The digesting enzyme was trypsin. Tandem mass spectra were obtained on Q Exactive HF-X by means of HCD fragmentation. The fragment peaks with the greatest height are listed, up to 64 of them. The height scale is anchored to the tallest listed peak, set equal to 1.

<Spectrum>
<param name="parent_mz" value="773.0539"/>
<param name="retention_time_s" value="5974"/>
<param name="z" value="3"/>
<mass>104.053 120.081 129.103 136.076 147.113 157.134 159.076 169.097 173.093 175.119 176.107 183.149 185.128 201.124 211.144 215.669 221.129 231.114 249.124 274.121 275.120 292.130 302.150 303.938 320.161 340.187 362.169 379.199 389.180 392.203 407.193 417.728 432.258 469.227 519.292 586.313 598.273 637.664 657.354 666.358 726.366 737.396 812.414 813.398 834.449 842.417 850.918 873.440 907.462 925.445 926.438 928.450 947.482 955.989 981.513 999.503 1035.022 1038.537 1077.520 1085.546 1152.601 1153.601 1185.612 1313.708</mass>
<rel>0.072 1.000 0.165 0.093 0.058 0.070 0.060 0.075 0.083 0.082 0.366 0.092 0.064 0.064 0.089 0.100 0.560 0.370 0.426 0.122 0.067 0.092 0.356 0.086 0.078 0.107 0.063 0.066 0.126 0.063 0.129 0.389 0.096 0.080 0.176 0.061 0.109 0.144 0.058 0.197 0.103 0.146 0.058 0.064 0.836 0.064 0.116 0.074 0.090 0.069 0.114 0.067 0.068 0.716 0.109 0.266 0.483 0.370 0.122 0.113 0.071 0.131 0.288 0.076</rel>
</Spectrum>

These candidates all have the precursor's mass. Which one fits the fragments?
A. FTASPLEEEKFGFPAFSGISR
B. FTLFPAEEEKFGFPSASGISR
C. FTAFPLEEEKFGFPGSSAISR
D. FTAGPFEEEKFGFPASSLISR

A (FTASPLEEEKFGFPAFSGISR). Number of matched b and y ions: 21 for A, 6 for B, 6 for C and 6 for D.

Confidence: 0.99
Fragment assignments: y1 = 175.119 | y4 = 432.258 | y5 = 519.292 | y6 = 666.358 | y7 = 737.396 | y8 = 834.449 | y8^2 = 417.728 | y9 = 981.513 | y10 = 1038.537 | y11 = 1185.612 | y12 = 1313.708 | y12^2 = 657.354 | y15^2 = 850.918 | y16^2 = 907.462 | y17^2 = 955.989 | y18^2 = 999.503 | y19^2 = 1035.022 | y20^2 = 1085.546 | b2 = 249.124 | b3 = 320.161 | b4 = 407.193 | y17-NH3^2 = 947.482 | b2-H2O = 231.114 | b3-H2O = 302.150 | b4-H2O = 389.180 | a2 = 221.129 | a4 = 379.199 | internal-AS = 159.076 | internal-PA = 169.097 | internal-TA = 173.093 | internal-PL-CO = 183.149 | internal-IS = 201.124 | internal-PL = 211.144 | internal-FSG-H2O = 274.121 | internal-FSG = 292.130 | internal-PLE = 340.187 | internal-PLEE = 469.227 | internal-PLEEE = 598.273 | internal-PLEEEK = 726.366 | immonium F = 120.081